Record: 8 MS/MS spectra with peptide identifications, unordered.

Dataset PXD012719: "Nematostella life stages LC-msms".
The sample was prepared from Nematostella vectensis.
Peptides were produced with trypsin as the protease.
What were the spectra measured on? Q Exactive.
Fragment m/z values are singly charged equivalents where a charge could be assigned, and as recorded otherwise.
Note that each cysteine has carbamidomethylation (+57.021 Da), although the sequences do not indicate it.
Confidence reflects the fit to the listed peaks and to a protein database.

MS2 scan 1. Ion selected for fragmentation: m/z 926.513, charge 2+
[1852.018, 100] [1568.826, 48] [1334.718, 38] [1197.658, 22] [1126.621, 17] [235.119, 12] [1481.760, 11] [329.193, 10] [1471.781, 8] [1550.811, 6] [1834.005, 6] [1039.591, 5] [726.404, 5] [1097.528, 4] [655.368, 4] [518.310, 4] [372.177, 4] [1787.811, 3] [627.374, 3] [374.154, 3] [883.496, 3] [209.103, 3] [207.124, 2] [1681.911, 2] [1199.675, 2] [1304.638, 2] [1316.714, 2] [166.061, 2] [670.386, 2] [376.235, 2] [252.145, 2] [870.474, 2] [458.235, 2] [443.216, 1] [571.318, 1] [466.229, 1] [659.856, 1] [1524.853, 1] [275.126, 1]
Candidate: LGIPHHASGVNVVIEGPR
Match confidence: 0.99
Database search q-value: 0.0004
From protein: S-methyl-5'-thioadenosine phosphorylase (v1g214799, A7SN31)
Fragment ions: int(PH-CO) (207.12); int(HA) (209.10); int(PH) (235.12); int(HH) (275.13); y3 (329.19); int(PHH) (372.18); int(PHHA) (443.22); y4 (458.24); b5 (518.31); y5 (571.32); a6 (627.37); b6 (655.37); y6 (670.39); b7 (726.40); y8 (883.50); y10 (1039.59); y11 (1126.62); y12 (1197.66); y13-H2O (1316.71); y13 (1334.72); y14 (1471.78); y15-H2O (1550.81); y15 (1568.83); y16 (1681.91); precursor (1852.02)

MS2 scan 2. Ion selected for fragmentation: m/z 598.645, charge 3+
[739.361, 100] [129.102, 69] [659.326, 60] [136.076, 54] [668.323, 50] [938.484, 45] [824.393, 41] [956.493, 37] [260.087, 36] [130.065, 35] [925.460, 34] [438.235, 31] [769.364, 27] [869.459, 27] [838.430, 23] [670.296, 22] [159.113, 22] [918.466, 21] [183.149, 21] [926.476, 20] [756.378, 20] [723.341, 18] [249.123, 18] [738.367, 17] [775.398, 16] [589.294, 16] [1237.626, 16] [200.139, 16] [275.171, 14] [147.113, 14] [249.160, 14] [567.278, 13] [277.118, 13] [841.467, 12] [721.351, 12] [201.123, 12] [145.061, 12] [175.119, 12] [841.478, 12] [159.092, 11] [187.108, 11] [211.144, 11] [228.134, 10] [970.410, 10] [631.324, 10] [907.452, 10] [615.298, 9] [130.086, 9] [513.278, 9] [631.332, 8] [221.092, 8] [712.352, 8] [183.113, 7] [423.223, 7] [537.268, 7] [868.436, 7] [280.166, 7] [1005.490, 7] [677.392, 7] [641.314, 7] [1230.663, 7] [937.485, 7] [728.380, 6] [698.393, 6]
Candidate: TNRWTPLSVATEYGAK
Match confidence: 0.99
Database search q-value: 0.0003
Fragment ions: y1-H2O (129.10); y1-NH3 (130.09); imm(Y) (136.08); y1 (147.11); imm(W) (159.09); int(SV-CO) (159.11); int(PL-CO) (183.15); int(SV) (187.11); y2-H2O (200.14); y2-NH3 (201.12); int(PL) (211.14); int(YG) (221.09); y3 (275.17); y4 (438.24); y5 (567.28); a5 (631.33); b5-H2O (641.31); b5 (659.33); y6 (668.32); y7-H2O (721.35); a6 (728.38); b6-H2O (738.37); y7 (739.36); b6 (756.38); y8 (838.43); a7 (841.47); b7 (869.46); y9-H2O (907.45); y9 (925.46); b8-H2O (938.48); b8 (956.49)

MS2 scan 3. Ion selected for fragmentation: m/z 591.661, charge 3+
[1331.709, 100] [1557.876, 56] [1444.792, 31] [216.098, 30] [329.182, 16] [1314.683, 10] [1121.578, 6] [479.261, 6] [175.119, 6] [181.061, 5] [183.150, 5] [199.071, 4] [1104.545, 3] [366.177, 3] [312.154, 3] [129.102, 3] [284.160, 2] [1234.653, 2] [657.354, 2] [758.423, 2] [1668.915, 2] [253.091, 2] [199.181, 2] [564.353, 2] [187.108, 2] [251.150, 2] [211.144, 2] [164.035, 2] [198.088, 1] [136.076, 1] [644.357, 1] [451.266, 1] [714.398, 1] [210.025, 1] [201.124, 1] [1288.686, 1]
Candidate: SQLLPISQETMTLRR
Match confidence: 0.90
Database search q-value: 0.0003
From protein: Alpha-mannosidase (NEMVEDRAFT_v1g244860, A7SFA1)
Fragment ions: y1 (175.12); int(LP-CO) (183.15); b2-H2O (198.09); b2-NH3 (199.07); int(IS) (201.12); int(LP) (211.14); b2 (216.10); b3-NH3 (312.15); b3 (329.18); y11-H2O^2+ (657.35); y9-NH3 (1104.55); y9 (1121.58); y10 (1234.65); y11-NH3 (1314.68); y11 (1331.71); y12 (1444.79); y13 (1557.88); y14-NH3 (1668.92)

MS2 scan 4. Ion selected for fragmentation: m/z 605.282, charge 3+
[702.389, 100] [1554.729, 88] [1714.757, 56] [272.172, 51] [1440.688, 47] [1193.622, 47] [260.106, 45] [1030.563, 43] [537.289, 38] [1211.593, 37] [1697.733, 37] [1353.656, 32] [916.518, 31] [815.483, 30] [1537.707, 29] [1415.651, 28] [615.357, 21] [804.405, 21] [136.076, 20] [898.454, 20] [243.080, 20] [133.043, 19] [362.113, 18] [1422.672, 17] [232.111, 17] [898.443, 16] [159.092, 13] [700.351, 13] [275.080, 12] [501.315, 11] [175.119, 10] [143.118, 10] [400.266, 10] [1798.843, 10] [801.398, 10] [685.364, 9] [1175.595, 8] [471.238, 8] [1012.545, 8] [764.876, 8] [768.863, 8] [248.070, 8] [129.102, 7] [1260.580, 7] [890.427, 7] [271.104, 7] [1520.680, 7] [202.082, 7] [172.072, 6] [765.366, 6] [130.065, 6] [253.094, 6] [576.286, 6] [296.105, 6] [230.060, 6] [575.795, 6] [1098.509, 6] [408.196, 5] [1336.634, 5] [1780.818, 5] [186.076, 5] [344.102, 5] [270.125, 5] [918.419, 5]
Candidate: VCNSCYNTLSNTKPR
Match confidence: 0.99
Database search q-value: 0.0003
From protein: Pleckstrin homology domain-containing family F member 2 (NEMVEDRAFT_v1g229912, A7SCW3)
Fragment ions: imm(C(cam)) (133.04); imm(Y) (136.08); y1 (175.12); int(NS) (202.08); int(SC-H2O) (230.06); a2 (232.11); int(SC) (248.07); b2 (260.11); y2 (272.17); int(CN) (275.08); int(CNS-H2O) (344.10); int(CNS) (362.11); y3 (400.27); y4 (501.32); y5 (615.36); y6-NH3 (685.36); y6 (702.39); y13-H2O^2+ (768.86); y8 (916.52); y9-H2O (1012.55); y9 (1030.56); y10 (1193.62); y11-NH3 (1336.63); y11 (1353.66); y12-H2O (1422.67); y12 (1440.69); y13-NH3 (1537.71); y13 (1554.73); y14-NH3 (1697.73); y14 (1714.76)

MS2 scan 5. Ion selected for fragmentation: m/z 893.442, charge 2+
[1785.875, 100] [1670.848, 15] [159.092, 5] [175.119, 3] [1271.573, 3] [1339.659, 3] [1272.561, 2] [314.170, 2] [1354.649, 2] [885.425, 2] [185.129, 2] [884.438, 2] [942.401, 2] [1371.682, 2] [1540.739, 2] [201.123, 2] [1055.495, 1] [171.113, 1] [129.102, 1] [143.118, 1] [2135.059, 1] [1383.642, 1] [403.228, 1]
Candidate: DIWPTRDEIQEVER
Match confidence: 0.90
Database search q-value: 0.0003
From protein: Cytoplasmic aconitate hydratase (NEMVEDRAFT_v1g93721, A7RU37)
Fragment ions: imm(W) (159.09); y1 (175.12); a2 (201.12); y3 (403.23); b7 (884.44); y7-NH3 (885.43); y11-NH3 (1354.65); y11 (1371.68); b11 (1383.64); y12-NH3 (1540.74); y13 (1670.85); precursor (1785.88)

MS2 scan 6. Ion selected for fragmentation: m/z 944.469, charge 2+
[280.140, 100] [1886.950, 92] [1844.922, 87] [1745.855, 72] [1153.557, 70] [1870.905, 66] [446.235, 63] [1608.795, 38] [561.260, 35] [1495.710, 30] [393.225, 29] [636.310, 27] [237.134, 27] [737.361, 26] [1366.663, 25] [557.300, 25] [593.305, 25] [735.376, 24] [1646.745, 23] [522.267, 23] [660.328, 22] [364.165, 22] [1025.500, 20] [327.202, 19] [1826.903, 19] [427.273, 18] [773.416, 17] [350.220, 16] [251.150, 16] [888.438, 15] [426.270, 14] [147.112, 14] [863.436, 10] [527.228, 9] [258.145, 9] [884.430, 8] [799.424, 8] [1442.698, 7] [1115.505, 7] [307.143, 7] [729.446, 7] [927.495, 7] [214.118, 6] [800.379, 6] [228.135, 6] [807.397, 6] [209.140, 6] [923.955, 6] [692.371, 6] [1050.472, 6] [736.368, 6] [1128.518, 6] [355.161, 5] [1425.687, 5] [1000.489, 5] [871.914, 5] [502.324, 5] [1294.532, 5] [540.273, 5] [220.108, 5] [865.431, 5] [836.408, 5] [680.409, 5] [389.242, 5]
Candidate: IKFENKEDFPLYGCK
Match confidence: 0.90
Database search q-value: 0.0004
From protein: mRNA (guanine-N(7))-methyltransferase (NEMVEDRAFT_v1g12461, A7S6Z4)
Fragment ions: y1 (147.11); y2 (307.14); y3 (364.17); y4 (527.23); y6 (737.36); y7 (884.43); y13 (1646.75)

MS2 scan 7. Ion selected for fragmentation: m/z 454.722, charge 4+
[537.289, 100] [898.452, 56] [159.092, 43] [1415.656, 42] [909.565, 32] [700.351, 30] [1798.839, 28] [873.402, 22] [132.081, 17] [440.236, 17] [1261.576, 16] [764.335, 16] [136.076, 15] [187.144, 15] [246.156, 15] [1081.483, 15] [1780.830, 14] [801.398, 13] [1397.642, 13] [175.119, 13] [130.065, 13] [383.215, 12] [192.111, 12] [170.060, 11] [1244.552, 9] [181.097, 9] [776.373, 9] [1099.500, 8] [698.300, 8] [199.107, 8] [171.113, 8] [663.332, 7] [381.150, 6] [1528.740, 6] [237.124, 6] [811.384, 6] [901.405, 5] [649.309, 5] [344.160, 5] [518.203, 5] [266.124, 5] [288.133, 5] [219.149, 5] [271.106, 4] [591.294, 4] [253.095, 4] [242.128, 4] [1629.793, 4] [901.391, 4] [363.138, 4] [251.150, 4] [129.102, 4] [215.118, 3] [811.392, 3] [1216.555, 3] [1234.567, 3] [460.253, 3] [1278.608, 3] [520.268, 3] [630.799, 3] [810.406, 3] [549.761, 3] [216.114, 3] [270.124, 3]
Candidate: WTIHQDHPTYPGHAR
Match confidence: 0.90
Fragment ions: imm(Y) (136.08); imm(W) (159.09); int(PT-CO) (171.11); y1 (175.12); int(PT-H2O) (181.10); y3^2+ (192.11); int(PT) (199.11); y2 (246.16); int(IH) (251.15); int(DH) (253.10); int(HQ) (266.12); b2-H2O (270.12); b2 (288.13); int(HQD) (381.15); y3 (383.22); y4 (440.24); b4-H2O (520.27); y5 (537.29); b9-H2O^2+ (549.76); y11-H2O^2+ (630.80); b5-NH3 (649.31); y6 (700.35); b6-NH3 (764.34); y7 (801.40); y8 (898.45); b7-NH3 (901.39); b9-NH3 (1099.50); b10-H2O (1261.58); y11 (1278.61); y12-H2O (1397.64); y12 (1415.66); y13 (1528.74); y14 (1629.79)

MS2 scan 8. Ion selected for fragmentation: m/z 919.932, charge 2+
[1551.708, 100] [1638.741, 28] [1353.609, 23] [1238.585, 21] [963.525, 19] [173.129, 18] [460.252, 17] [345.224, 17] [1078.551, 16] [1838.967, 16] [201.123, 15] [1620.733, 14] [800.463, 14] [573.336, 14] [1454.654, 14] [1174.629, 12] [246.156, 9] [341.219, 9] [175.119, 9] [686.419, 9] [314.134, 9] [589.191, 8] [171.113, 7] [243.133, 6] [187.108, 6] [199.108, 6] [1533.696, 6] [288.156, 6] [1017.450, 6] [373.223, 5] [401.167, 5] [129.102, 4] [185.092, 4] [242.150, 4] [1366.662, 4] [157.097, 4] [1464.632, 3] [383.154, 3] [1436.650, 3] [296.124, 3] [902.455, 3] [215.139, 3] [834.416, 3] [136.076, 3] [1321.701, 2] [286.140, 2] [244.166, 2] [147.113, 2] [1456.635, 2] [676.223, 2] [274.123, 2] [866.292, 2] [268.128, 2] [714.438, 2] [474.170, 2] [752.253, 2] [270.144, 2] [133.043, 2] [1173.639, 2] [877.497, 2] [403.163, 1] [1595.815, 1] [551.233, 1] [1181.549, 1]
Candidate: SLSPTDCDYNLLDVAR
Match confidence: 0.99
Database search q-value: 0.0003
From protein: FERM, RhoGEF and pleckstrin domain-containing protein 2 (NEMVEDRAFT_v1g216385, A7SRN5)
Fragment ions: imm(C(cam)) (133.04); imm(Y) (136.08); int(SP-CO) (157.10); int(VA) (171.11); a2 (173.13); y1 (175.12); int(SP) (185.09); int(PT) (199.11); b2 (201.12); y2 (246.16); int(SPT-H2O) (268.13); b3-H2O (270.14); int(SPT) (286.14); b3 (288.16); int(PTD-H2O) (296.12); int(PTD) (314.13); int(NLL) (341.22); y3 (345.22); int(SPTD) (401.17); y4 (460.25); y5 (573.34); int(PTDCD) (589.19); y6 (686.42); int(PTDCDY) (752.25); y7 (800.46); y8 (963.53); y9 (1078.55); y10 (1238.59); y11 (1353.61); y12-H2O (1436.65); y12 (1454.65); y13-H2O (1533.70); y13 (1551.71); y14-H2O (1620.73); y14 (1638.74)